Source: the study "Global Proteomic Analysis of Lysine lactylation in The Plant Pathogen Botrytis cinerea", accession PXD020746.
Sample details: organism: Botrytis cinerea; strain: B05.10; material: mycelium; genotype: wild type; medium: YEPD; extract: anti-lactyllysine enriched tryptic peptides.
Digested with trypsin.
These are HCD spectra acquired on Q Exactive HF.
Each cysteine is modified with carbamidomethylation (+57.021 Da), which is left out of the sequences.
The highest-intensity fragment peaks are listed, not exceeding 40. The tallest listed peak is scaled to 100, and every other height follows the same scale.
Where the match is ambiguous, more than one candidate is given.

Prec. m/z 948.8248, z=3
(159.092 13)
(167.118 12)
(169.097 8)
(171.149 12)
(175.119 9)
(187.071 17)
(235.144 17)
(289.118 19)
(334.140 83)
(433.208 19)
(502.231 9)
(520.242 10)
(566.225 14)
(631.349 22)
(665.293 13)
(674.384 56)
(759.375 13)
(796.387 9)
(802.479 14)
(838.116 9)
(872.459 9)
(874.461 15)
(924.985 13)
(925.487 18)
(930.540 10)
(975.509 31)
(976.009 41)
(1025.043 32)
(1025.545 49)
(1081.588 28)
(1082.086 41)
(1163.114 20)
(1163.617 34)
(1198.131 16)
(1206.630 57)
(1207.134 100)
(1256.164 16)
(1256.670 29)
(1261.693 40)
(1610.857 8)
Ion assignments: 175.119 = y1 +R; 674.384 = y6; 802.479 = y7 +K; 930.540 = y8 +Q; 1261.693 = y11 +PSF; 631.349 = y11++; 1610.857 = y14 +TTF; 874.461 = y15++ +H; 924.985 = y16++ +T; 975.509 = y17++ +T; 1025.043 = y18++ +V; 1081.588 = y19++ +L; 1163.114 = y20++ +Y; 1206.630 = y21++ +S; 1256.164 = y22++ +V; 187.071 = b2 +DA; 334.140 = b3 +F; 433.208 = b4 +V; 520.242 = b5 +S; 796.387 = b7 +YL; 502.231 = b5-H2O; 665.293 = b6-H2O; 925.487 = y16++ M+1; 976.009 = y17++ M+1; 1025.545 = y18++ M+1; 1082.086 = y19++ M+1; 1163.617 = y20++ M+1; 1207.134 = y21++ M+1; 1256.670 = y22++ M+1
Possible sequences:
* DAFVSYLVTTHTTFPSFQKPTTTVR - 99%
Modified residues: none; Elemental formula: C131H198N32O39; Calculated monoisotopic mass: 2843.4494 Da; Mass error: +1.1 ppm; Explained intensity: 86%; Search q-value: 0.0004; Neutral mass: 2843.453 Da